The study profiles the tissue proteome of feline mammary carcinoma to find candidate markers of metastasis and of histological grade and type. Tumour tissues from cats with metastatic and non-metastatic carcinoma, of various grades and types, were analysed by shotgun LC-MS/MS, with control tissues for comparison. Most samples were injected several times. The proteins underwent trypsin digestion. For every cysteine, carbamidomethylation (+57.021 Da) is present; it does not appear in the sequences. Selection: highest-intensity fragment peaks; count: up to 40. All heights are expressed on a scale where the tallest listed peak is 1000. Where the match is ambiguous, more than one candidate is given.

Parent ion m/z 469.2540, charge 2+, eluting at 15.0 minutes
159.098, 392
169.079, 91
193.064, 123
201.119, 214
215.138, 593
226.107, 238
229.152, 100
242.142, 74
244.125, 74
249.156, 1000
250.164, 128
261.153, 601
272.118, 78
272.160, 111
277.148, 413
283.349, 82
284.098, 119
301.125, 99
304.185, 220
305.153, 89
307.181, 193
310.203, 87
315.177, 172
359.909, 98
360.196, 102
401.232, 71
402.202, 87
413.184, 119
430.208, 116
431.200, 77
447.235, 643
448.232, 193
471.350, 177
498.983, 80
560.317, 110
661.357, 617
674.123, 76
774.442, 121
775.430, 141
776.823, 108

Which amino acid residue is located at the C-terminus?
K, that is, lysine.

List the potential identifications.
#1 YLTLWNK | 99%

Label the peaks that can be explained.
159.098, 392 n/a
169.079, 91 n/a
193.064, 123 n/a
201.119, 214 n/a
215.138, 593 int LT
226.107, 238 n/a
229.152, 100 n/a
242.142, 74 n/a
244.125, 74 y2-17
249.156, 1000 a2
250.164, 128 n/a
261.153, 601 y2
272.118, 78 n/a
272.160, 111 n/a
277.148, 413 b2
283.349, 82 n/a
284.098, 119 n/a
301.125, 99 int WN
304.185, 220 n/a
305.153, 89 n/a
307.181, 193 n/a
310.203, 87 n/a
315.177, 172 n/a
359.909, 98 n/a
360.196, 102 n/a
401.232, 71 n/a
402.202, 87 n/a
413.184, 119 n/a
430.208, 116 y3-17
431.200, 77 n/a
447.235, 643 y3
448.232, 193 n/a
471.350, 177 n/a
498.983, 80 n/a
560.317, 110 y4
661.357, 617 y5
674.123, 76 n/a
774.442, 121 y6
775.430, 141 n/a
776.823, 108 n/a

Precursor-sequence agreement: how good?
A theoretical m/z of 469.2607 puts the error at -14.3 ppm.

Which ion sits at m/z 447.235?
At m/z 447.235 the ion is y3, which denotes the last 3 residues (WNK), charge 1+.

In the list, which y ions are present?
y2, y3, y4, y5 and y6.